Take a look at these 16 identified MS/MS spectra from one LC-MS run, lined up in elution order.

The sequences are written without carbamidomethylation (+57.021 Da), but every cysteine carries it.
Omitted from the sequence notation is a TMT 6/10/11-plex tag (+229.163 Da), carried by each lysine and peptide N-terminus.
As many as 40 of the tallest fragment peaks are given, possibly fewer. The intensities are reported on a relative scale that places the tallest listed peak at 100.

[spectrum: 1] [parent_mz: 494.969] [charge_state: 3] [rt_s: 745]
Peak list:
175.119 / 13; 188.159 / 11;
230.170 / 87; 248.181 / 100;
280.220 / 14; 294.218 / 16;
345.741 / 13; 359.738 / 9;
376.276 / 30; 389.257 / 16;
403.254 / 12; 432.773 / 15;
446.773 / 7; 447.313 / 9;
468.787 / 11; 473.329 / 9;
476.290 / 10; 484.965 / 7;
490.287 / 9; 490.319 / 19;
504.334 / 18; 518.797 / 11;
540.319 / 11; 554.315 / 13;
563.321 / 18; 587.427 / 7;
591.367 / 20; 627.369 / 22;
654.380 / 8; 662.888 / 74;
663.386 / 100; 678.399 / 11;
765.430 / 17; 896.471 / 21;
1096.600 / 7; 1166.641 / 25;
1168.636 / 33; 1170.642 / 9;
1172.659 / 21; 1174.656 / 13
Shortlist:
1. KMSSSGAK: 0.99
Bond coverage: 7 of 7
Taxon: Rattus norvegicus
Stretches of unproven order: none
Assigned peaks: 230.170 whole tag; 294.218 b1²⁺; 359.738 b2²⁺; 376.276 y1; 403.254 b3²⁺; 446.773 b4²⁺; 447.313 y2; 490.287 b5²⁺; 504.334 y3; 518.797 b6²⁺; 554.315 b7²⁺; 587.427 b1; 591.367 y4; 678.399 y5; 765.430 y6; 896.471 y7

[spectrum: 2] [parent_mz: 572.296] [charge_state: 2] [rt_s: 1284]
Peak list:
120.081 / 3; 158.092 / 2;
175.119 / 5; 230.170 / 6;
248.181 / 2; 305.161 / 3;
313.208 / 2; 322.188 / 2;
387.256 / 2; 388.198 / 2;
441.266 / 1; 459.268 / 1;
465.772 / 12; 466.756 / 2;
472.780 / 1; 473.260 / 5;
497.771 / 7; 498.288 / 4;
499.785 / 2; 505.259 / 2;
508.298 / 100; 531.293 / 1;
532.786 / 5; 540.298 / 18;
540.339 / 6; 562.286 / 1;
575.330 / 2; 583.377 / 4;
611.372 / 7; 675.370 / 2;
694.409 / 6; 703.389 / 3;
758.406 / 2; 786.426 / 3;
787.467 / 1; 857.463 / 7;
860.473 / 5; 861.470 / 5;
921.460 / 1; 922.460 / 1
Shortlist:
1. M(ox)QGLM(ox)FR: 0.90
Bond coverage: 5 of 6
Taxon: Rattus norvegicus
Stretches of unproven order: M1-Q2
Assigned peaks: 120.081 immonium F; 158.092 y1-NH3; 175.119 y1; 230.170 whole tag; 305.161 y2-NH3; 322.188 y2; 441.266 b2-CH4SO; 498.288 b3-CH4SO; 505.259 b2; 540.298 precursor-CH4SO²⁺; 562.286 b3; 575.330 y5-CH4SO; 611.372 b4-CH4SO; 675.370 b4; 703.389 y6-CH4SO; 758.406 b5-CH4SO

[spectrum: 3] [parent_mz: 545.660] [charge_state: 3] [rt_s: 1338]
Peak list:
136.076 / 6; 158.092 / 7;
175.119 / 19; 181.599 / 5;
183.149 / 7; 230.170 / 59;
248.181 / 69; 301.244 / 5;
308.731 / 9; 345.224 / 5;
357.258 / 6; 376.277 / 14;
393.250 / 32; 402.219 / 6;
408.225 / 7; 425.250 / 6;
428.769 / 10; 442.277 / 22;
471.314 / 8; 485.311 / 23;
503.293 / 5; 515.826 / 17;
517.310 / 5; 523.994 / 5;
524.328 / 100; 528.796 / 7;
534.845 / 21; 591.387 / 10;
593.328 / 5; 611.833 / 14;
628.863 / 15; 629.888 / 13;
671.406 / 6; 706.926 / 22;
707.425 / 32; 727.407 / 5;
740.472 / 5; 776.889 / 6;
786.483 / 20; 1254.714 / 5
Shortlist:
1. M(ox)KDALVLQSR: 0.90
Bond coverage: 5 of 9
Stretches of unproven order: K2-D3, A4-L5, L7-S9
Assigned peaks: 158.092 y1-NH3; 175.119 y1; 230.170 whole tag; 425.250 b3²⁺; 503.293 y4; 517.310 b5²⁺; 524.328 precursor-CH4SO³⁺; 629.888 y9²⁺; 786.483 y7

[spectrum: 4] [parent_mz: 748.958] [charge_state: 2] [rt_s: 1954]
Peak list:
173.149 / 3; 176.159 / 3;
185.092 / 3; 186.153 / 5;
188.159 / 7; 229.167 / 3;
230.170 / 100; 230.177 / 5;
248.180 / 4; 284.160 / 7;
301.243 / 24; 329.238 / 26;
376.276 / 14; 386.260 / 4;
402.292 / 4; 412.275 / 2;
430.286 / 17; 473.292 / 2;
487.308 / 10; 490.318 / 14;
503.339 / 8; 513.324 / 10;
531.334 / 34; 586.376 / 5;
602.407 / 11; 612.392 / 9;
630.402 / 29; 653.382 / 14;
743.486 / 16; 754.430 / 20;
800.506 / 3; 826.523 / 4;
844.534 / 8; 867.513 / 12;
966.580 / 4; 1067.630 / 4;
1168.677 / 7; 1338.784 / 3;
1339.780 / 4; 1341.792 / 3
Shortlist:
1. VTTVITYNK: 0.99
Bond coverage: 8 of 8
Taxon: Rattus norvegicus
Stretches of unproven order: none
Assigned peaks: 230.170 whole tag; 301.243 a1; 329.238 b1; 376.276 y1; 402.292 a2; 412.275 b2-H2O; 430.286 b2; 473.292 y2-NH3; 490.318 y2; 503.339 a3; 513.324 b3-H2O; 531.334 b3; 602.407 a4; 612.392 b4-H2O; 630.402 b4; 653.382 y3; 743.486 b5; 754.430 y4; 826.523 b6-H2O; 844.534 b6; 867.513 y5; 966.580 y6; 1067.630 y7; 1168.677 y8

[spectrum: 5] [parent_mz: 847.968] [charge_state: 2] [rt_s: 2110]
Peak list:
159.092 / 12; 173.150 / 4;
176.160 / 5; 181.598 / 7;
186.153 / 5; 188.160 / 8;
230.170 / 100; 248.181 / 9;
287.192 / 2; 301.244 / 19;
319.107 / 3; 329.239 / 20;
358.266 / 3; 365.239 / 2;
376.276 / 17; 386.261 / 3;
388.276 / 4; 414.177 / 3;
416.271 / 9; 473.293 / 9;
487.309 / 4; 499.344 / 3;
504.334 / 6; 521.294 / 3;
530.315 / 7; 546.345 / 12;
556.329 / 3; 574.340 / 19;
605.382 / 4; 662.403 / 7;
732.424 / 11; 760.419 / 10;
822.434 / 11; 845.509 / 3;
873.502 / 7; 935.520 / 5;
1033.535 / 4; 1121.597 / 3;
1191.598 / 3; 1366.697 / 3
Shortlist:
1. VSGTWLCGTQK: 0.99
Bond coverage: 10 of 10
Taxon: Rattus norvegicus
Stretches of unproven order: none
Assigned peaks: 159.092 immonium W; 230.170 whole tag; 301.244 a1; 319.107 int(CGT); 329.239 b1; 358.266 y1-H2O; 376.276 y1; 388.276 a2; 416.271 b2; 473.293 b3; 487.309 y2-NH3; 504.334 y2; 546.345 a4; 556.329 b4-H2O; 574.340 b4; 605.382 y3; 662.403 y4; 732.424 a5; 760.419 b5; 822.434 y5; 845.509 a6; 873.502 b6; 935.520 y6; 1033.535 b7; 1121.597 y7; 1191.598 b9; 1366.697 y10

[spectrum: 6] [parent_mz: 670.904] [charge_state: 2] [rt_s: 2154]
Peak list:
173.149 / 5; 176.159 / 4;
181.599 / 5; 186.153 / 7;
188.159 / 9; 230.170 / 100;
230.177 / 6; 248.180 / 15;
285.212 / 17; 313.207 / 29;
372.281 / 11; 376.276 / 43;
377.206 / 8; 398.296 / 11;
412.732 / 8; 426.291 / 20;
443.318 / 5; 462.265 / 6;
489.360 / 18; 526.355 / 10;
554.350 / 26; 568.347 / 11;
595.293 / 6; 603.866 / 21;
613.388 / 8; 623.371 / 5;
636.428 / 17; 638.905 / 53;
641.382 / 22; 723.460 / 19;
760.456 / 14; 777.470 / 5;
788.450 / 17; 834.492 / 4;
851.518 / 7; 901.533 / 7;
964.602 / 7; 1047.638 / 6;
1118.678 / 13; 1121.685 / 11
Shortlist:
1. M(ox)LQSFIK: 0.99
Bond coverage: 6 of 6
Stretches of unproven order: none
Assigned peaks: 230.170 whole tag; 376.276 y1; 377.206 b1; 426.291 b2-CH4SO; 489.360 y2; 554.350 b3-CH4SO; 636.428 y3; 638.905 precursor-CH4SO²⁺; 641.382 b4-CH4SO; 723.460 y4; 788.450 b5-CH4SO; 834.492 y5-NH3; 851.518 y5; 901.533 b6-CH4SO; 964.602 y6

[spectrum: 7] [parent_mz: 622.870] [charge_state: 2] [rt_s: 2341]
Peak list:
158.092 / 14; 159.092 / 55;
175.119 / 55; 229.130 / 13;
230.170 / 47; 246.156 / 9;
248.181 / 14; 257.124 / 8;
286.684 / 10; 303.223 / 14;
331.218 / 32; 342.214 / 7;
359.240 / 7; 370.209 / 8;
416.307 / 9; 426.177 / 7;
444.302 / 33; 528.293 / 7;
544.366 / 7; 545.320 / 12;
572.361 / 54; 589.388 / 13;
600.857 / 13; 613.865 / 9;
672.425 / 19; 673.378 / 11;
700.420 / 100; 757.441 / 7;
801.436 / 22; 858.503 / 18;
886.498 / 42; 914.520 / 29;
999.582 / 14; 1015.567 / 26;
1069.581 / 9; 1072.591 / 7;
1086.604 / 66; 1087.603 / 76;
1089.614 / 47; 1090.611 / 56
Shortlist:
1. TIQQWLAR: 0.99
Bond coverage: 7 of 7
Taxon: Rattus norvegicus
Stretches of unproven order: none
Assigned peaks: 158.092 y1-NH3; 159.092 immonium W; 175.119 y1; 229.130 y2-NH3; 230.170 whole tag; 246.156 y2; 257.124 int(QQ); 303.223 a1; 331.218 b1; 342.214 y3-NH3; 359.240 y3; 370.209 int(IQQ); 416.307 a2; 444.302 b2; 528.293 y4-NH3; 544.366 a3; 545.320 y4; 572.361 b3; 613.865 precursor-H2O²⁺; 672.425 a4; 673.378 y5; 700.420 b4; 801.436 y6; 858.503 a5; 886.498 b5; 914.520 y7; 999.582 b6

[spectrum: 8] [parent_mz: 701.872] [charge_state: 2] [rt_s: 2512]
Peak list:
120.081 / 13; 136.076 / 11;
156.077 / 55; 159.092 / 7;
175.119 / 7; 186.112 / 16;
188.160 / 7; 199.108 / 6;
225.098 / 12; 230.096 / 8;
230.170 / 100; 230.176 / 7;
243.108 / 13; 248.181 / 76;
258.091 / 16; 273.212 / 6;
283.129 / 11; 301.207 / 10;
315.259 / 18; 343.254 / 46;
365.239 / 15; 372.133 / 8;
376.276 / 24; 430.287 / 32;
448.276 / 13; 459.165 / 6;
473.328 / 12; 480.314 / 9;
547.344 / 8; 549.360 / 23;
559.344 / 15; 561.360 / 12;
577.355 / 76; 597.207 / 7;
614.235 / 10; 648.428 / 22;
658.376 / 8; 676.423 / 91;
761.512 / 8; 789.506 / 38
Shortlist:
1. ISFVIPCNSH: 0.99
Bond coverage: 7 of 9
Taxon: Rattus norvegicus
Stretches of unproven order: P6-N8
Assigned peaks: 120.081 immonium F; 156.077 y1; 225.098 y2-H2O; 230.096 int(PC-CO); 230.170 whole tag; 243.108 y2; 258.091 int(PC); 315.259 a1; 343.254 b1; 372.133 int(PCN); 430.287 b2; 459.165 int(PCNS); 549.360 a3; 559.344 b3-H2O; 577.355 b3; 597.207 y5-NH3; 614.235 y5; 648.428 a4; 676.423 b4; 761.512 a5; 789.506 b5

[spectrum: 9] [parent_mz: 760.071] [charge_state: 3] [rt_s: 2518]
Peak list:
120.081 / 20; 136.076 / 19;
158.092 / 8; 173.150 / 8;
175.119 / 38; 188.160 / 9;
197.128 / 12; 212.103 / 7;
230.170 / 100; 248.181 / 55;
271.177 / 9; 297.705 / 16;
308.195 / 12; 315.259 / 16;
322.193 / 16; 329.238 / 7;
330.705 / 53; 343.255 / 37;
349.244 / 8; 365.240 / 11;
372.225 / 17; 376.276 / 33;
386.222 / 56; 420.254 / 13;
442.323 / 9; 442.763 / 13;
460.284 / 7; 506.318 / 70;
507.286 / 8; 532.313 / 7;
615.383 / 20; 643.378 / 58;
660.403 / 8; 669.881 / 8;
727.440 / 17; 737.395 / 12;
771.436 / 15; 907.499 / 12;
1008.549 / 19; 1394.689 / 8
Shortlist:
1. LYHQLEQETGIQTGYLR: 0.99
Bond coverage: 10 of 16
Taxon: Rattus norvegicus
Stretches of unproven order: Q7-E8, G10-I11, Q12-L16
Assigned peaks: 136.076 immonium Y; 158.092 y1-NH3; 175.119 y1; 230.170 whole tag; 271.177 y2-NH3; 315.259 a1; 322.193 b3²⁺; 343.255 b1; 386.222 b4²⁺; 442.763 b5²⁺; 506.318 b2; 507.286 b6²⁺; 615.383 a3; 643.378 b3; 737.395 y6; 771.436 b4; 907.499 y8; 1008.549 y9; 1394.689 y12

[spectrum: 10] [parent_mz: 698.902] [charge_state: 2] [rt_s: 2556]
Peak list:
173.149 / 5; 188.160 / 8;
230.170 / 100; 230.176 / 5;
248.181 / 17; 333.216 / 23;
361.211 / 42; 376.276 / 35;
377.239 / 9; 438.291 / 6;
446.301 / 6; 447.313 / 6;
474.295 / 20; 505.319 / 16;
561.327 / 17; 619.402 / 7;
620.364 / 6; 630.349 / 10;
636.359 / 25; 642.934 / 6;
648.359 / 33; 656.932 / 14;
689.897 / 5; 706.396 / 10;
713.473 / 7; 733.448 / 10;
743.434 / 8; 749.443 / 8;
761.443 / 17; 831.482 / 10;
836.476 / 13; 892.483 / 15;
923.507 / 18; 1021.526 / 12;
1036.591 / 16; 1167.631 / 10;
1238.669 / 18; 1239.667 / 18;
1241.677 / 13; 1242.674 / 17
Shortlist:
1. MLSSIMEK: 0.99
Bond coverage: 7 of 7
Stretches of unproven order: none
Assigned peaks: 230.170 whole tag; 333.216 a1; 361.211 b1; 376.276 y1; 446.301 a2; 474.295 b2; 505.319 y2; 561.327 b3; 620.364 a4; 630.349 b4-H2O; 636.359 y3; 648.359 b4; 689.897 precursor-H2O²⁺; 733.448 a5; 743.434 b5-H2O; 749.443 y4; 761.443 b5; 836.476 y5; 892.483 b6; 923.507 y6; 1021.526 b7; 1036.591 y7

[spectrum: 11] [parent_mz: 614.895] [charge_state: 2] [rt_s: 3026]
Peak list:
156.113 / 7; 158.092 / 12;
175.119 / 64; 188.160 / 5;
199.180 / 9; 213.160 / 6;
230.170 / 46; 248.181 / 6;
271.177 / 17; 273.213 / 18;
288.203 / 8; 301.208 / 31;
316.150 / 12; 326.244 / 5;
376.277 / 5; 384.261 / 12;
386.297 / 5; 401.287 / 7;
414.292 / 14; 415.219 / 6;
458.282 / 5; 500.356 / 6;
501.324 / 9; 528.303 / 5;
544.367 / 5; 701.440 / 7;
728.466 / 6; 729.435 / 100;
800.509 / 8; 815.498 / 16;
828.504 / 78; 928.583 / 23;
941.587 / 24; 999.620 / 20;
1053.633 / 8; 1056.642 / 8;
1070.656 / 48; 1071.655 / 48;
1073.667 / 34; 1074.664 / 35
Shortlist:
1. ALSDLVLLR: 0.99
Bond coverage: 7 of 8
Taxon: Rattus norvegicus
Stretches of unproven order: D4-L5
Assigned peaks: 158.092 y1-NH3; 175.119 y1; 213.160 int(LV); 230.170 whole tag; 271.177 y2-NH3; 273.213 a1; 288.203 y2; 301.208 b1; 316.150 int(LSD); 326.244 int(LVL); 384.261 y3-NH3; 386.297 a2; 401.287 y3; 414.292 b2; 415.219 int(SDLV); 500.356 y4; 501.324 b3; 701.440 a5; 728.466 y6; 729.435 b5; 800.509 a6; 815.498 y7; 828.504 b6; 928.583 y8; 941.587 b7

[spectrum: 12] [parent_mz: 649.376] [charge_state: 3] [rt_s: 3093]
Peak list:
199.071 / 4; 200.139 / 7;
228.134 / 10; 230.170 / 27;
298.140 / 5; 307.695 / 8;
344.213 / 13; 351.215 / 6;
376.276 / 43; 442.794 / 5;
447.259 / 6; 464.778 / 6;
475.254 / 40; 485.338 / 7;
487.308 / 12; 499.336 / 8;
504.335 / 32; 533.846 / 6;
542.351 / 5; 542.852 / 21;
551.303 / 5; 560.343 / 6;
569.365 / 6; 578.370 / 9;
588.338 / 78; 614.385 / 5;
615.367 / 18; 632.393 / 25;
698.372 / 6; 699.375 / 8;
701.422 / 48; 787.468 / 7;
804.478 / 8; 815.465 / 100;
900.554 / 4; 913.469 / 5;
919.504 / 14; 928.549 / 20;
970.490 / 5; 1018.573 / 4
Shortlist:
1. NMLINIVDTAQQK: 0.99
Bond coverage: 11 of 12
Stretches of unproven order: T9-A10
Assigned peaks: 200.139 int(IN-CO); 228.134 int(IN); 230.170 whole tag; 344.213 b1; 376.276 y1; 447.259 a2; 475.254 b2; 487.308 y2-NH3; 504.335 y2; 560.343 a3; 588.338 b3; 614.385 y3-H2O; 615.367 y3-NH3; 632.393 y3; 701.422 b4; 787.468 a5; 804.478 y5; 815.465 b5; 900.554 a6; 919.504 y6; 928.549 b6; 1018.573 y7

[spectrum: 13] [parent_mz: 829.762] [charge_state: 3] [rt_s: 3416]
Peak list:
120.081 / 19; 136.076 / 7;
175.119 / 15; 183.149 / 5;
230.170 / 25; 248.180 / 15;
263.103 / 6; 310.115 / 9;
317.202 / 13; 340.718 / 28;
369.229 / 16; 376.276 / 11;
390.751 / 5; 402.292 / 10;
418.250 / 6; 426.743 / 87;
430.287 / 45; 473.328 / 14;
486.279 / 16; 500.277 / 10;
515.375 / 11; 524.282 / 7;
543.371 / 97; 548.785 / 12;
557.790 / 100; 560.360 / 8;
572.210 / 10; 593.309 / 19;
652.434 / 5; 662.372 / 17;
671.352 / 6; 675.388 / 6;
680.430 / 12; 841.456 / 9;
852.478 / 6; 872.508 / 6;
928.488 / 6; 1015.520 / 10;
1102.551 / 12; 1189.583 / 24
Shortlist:
1. SLLHGDFDALSSSSGLFSYVR: 0.99
Bond coverage: 17 of 20
Taxon: Rattus norvegicus
Stretches of unproven order: G15-L16, S18-V20
Assigned peaks: 120.081 immonium F; 136.076 immonium Y; 175.119 y1; 230.170 whole tag; 263.103 int(DF); 310.115 int(HGD); 317.202 b1; 340.718 b4²⁺; 369.229 b5²⁺; 402.292 a2; 426.743 b6²⁺; 430.287 b2; 500.277 b7²⁺; 515.375 a3; 524.282 y4; 543.371 b3; 548.785 b8-H2O²⁺; 557.790 b8²⁺; 593.309 b9²⁺; 652.434 a4; 671.352 y5; 680.430 b4; 841.456 y7; 852.478 b6; 928.488 y8; 1015.520 y9; 1102.551 y10; 1189.583 y11
Likely also present: TSPFPILLSFENHVDSPK [z=3] - 376.276 y1; 418.250 b2; 473.328 y2; 560.360 y3; 662.372 b4; 675.388 y4; 872.508 b6

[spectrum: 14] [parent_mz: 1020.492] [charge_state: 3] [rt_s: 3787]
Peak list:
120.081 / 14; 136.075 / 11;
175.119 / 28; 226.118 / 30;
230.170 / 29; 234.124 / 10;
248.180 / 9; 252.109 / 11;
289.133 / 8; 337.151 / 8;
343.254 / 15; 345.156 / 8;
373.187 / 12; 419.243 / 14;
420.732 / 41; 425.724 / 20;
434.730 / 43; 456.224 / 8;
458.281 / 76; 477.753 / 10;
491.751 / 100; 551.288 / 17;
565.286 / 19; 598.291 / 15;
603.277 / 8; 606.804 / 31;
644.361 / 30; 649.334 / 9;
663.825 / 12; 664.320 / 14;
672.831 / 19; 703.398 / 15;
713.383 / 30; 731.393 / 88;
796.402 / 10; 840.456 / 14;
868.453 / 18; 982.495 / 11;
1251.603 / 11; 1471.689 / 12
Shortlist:
1. LDWSHNFTNMLGYTEPQFTELMR: 0.99
Bond coverage: 14 of 22
Stretches of unproven order: T8-N9, M10-L11, G12-Y13, T14-Q17, T19-E20, L21-M22
Assigned peaks: 120.081 immonium F; 136.075 immonium Y; 175.119 y1; 226.118 int(PQ); 230.170 whole tag; 252.109 int(HN); 289.133 y2-NH3; 343.254 b1; 373.187 int(PQF); 419.243 y3; 425.724 b5-H2O²⁺; 434.730 b5²⁺; 458.281 b2; 491.751 b6²⁺; 565.286 b7²⁺; 603.277 int(PQFTE); 606.804 b8-H2O²⁺; 644.361 b3; 649.334 y5; 663.825 b9-H2O²⁺; 664.320 b9-NH3²⁺; 672.831 b9²⁺; 703.398 a4; 713.383 b4-H2O; 731.393 b4; 796.402 y6; 840.456 a5; 868.453 b5; 982.495 b6; 1251.603 y10; 1471.689 y12

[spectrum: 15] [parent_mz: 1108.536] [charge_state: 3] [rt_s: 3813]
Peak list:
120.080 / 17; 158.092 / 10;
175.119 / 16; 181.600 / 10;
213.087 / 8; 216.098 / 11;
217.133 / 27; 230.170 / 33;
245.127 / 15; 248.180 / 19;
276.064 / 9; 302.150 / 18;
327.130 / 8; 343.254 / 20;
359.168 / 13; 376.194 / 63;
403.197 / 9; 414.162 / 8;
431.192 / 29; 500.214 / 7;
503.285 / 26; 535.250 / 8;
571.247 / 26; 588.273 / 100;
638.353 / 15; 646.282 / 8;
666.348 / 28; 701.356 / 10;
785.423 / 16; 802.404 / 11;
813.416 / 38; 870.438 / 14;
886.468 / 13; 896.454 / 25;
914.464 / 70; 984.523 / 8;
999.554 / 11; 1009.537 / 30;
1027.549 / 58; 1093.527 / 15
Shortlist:
1. LCYFTLPFGESQVAICDGSFTIPDNSR: 0.90
Bond coverage: 12 of 26
Stretches of unproven order: P7-D17, G18-F20, P23-D24, N25-S26
Assigned peaks: 120.080 immonium F; 158.092 y1-NH3; 175.119 y1; 213.087 int(PD); 216.098 int(SQ); 230.170 whole tag; 245.127 y2-NH3; 276.064 int(CD); 302.150 int(PFG); 327.130 int(PDN); 343.254 b1; 359.168 y3-NH3; 376.194 y3; 414.162 int(PDNS); 431.192 int(PFGE); 503.285 b2; 571.247 y5-NH3; 588.273 y5; 638.353 a3; 646.282 int(PFGESQ); 666.348 b3; 701.356 y6; 785.423 a4; 802.404 y7; 813.416 b4; 886.468 a5; 896.454 b5-H2O; 914.464 b5; 999.554 a6; 1009.537 b6-H2O; 1027.549 b6; 1093.527 y10

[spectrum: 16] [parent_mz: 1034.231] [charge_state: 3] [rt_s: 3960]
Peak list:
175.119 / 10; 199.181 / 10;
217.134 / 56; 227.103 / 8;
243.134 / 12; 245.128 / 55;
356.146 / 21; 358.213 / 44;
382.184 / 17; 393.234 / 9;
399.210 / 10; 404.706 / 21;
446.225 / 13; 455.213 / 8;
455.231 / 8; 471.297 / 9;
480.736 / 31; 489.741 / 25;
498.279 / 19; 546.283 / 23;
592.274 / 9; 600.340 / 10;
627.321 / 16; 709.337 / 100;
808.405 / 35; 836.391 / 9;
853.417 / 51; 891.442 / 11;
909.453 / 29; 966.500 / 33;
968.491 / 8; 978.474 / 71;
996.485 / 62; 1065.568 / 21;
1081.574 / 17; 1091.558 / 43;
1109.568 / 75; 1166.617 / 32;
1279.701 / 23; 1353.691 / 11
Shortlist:
1. YSNDVTSLPFLLEILTVLPEEVHSR: 0.99
Bond coverage: 16 of 24
Taxon: Rattus norvegicus
Stretches of unproven order: S2-D4, P9-F10, L11-I14, P19-E20, H23-S24
Assigned peaks: 175.119 y1; 217.134 int(PF-CO); 227.103 int(PE); 243.134 int(LE); 245.128 int(PF); 356.146 int(PEE); 358.213 int(LPF); 382.184 y3-NH3; 393.234 b1; 399.210 y3; 455.213 int(PEEV); 471.297 int(LPFL); 498.279 y4; 592.274 int(PEEVH); 600.340 int(PFLLE); 627.321 y5; 709.337 b4; 808.405 b5; 836.391 y7-NH3; 853.417 y7; 891.442 b6-H2O; 909.453 b6; 966.500 y8; 968.491 a7; 978.474 b7-H2O; 996.485 b7; 1065.568 y9; 1081.574 a8; 1091.558 b8-H2O; 1109.568 b8; 1166.617 y10; 1279.701 y11; 1353.691 b10

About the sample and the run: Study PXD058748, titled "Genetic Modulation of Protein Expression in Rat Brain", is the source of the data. Species of origin: Rattus norvegicus. Sample conditions: material: whole brain. Enzyme: trypsin. Which instrument and fragmentation? Orbitrap Fusion and HCD.